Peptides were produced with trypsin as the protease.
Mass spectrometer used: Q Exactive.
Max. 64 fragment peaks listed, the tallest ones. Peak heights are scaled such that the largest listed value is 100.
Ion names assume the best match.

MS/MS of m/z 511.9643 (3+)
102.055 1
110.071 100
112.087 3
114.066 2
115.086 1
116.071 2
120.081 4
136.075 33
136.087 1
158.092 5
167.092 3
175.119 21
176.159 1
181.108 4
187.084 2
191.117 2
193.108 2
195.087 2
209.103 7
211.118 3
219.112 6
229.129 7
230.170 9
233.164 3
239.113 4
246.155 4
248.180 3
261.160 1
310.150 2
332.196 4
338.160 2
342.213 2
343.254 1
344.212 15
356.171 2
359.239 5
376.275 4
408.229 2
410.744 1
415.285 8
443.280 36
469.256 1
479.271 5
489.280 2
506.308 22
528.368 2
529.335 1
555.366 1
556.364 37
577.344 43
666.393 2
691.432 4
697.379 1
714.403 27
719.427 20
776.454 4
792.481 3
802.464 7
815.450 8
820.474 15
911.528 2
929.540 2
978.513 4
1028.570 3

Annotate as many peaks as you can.
y1 (175.12), y2 (246.16), y3 (359.24), y4 (506.31), y5 (577.34), y6 (714.40), y7 (815.45), y7^2 (408.23), y8 (978.51), b1 (344.21), b2 (443.28), b3 (556.36), b4 (719.43), b5 (820.47), b6^2 (479.27), b7 (1028.57), y1-17 (158.09), y2-17 (229.13), y3-17 (342.21), y4-17 (489.28), y6-17 (697.38), b5-18 (802.46), a2 (415.29), a3 (528.37), a4 (691.43), a5 (792.48), internal-HA-28 (181.11), internal-AF-28 (191.12), internal-HA (209.10), internal-TH-28 (211.12), internal-AF (219.11), internal-FI-28 (233.16), internal-TH (239.11), internal-FI (261.16), internal-THA (310.15), internal-AFI (332.20), internal-HAF (356.17), internal-HAFI (469.26), H immonium (110.07), R-17 immonium (112.09), F immonium (120.08), Y immonium (136.08), intact tag (230.17)

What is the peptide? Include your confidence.
(+229.16)-NVLYTHAFIAR [confident]

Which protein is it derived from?
E3 UFM1-protein ligase 1 homolog (v1g184952, A7S2N8), residues 177 to 187.

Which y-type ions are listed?
y1, y2, y3, y4, y5, y6, y7 and y8.

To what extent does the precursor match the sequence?
The calculated m/z equals 511.9628; accordingly, the error equals +2.9 ppm.

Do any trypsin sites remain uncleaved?
No.